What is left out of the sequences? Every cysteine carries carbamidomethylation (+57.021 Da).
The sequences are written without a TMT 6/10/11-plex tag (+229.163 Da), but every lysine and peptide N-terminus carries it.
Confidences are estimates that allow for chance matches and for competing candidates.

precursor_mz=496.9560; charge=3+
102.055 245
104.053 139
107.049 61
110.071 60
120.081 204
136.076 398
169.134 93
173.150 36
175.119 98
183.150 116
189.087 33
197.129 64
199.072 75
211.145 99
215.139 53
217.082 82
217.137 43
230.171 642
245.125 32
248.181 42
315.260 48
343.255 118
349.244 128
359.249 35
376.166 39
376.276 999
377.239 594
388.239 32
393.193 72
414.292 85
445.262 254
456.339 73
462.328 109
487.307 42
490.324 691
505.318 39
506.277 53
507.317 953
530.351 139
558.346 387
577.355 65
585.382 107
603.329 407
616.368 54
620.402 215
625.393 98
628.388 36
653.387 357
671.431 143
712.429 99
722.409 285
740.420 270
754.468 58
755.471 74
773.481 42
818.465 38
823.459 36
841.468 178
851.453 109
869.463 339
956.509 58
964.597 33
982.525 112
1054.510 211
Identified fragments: [(102.06, "immonium E"), (104.05, "immonium M"), (120.08, "immonium F"), (136.08, "immonium Y"), (189.09, "int(SE-CO)"), (199.07, "int(SE-H2O)"), (217.08, "int(SE)"), (230.17, "cleaved tag"), (349.24, "a1+"), (359.25, "y1-NH3+"), (376.28, "y1+"), (377.24, "b1+"), (462.33, "a2+"), (490.32, "b2+"), (507.32, "y2+"), (620.40, "y3+"), (625.39, "a3+"), (653.39, "b3+"), (712.43, "a4+"), (722.41, "b4-H2O+"), (740.42, "b4+"), (818.47, "y5-H2O+"), (841.47, "a5+"), (851.45, "b5-H2O+"), (869.46, "b5+")]
Top hit: FLYSELMK, 0.99
Molecular formula: C65[13C]8H115N11[15N]2O17S; Monoisotopic mass: 1487.8464 Da; Explained intensity: 67%; Cleavages seen: 7 of 7; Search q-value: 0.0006; Source protein: Double-stranded RNA-specific adenosine deaminase (ADAR, P55265); Species: Homo sapiens; Measured neutral mass: 1487.846 Da

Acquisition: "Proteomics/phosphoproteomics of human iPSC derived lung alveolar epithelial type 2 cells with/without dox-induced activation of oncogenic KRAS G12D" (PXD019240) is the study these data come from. Sample species: Homo sapiens. Experimental condition: strain: iPSC line with NKX2-1 GFP and SFTPC tdTomato reporters; material: iPSC-derived alveolar epithelial type 2 cells; genotype: doxycycline-inducible KRAS G12D in AAVS1; extract: whole proteome; tmt mix: doxycycline vs vehicle. The proteins were cleaved with trypsin. Run on Q Exactive HF-X. Charge deconvolution was applied to those fragments whose charge was readable.